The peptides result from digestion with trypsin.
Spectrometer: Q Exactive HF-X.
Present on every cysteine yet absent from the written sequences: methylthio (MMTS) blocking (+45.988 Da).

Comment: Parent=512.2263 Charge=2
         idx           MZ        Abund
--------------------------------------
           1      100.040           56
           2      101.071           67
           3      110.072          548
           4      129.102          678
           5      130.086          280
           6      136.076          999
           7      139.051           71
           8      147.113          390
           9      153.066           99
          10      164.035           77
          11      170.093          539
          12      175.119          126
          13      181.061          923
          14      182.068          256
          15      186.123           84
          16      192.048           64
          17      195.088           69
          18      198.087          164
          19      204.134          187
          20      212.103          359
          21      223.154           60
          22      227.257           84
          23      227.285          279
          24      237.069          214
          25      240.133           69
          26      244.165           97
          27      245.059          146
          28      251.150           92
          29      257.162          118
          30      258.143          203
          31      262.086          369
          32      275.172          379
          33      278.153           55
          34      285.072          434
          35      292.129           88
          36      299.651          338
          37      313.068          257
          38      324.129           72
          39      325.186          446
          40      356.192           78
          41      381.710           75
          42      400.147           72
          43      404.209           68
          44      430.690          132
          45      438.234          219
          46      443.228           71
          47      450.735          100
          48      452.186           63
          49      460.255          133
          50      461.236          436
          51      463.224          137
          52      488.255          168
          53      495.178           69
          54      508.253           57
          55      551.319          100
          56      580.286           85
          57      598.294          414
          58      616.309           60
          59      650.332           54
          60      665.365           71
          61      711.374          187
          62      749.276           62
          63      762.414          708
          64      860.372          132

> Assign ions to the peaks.
147.113 → y1
204.134 → y2
275.172 → y3
404.209 → y4
461.236 → y5
598.294 → y6
299.651 → y6++
711.374 → y7
356.192 → y7++
860.372 → y8
430.690 → y8++
313.068 → b2
749.276 → b6
129.102 → y1-H2O
130.086 → y1-NH3
186.123 → y2-H2O
257.162 → y3-H2O
258.143 → y3-NH3
443.228 → y5-H2O
580.286 → y6-H2O
285.072 → a2
195.088 → int(HG)
223.154 → int(LH-CO)
251.150 → int(LH)
324.129 → int(HGE)
400.147 → int(CLH)
110.072 → immonium H
136.076 → immonium Y

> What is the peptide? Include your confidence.
YCLHGEAGK
Probability correct: 90%

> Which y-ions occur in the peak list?
y1, y2, y3, y4, y5, y6, y7 and y8.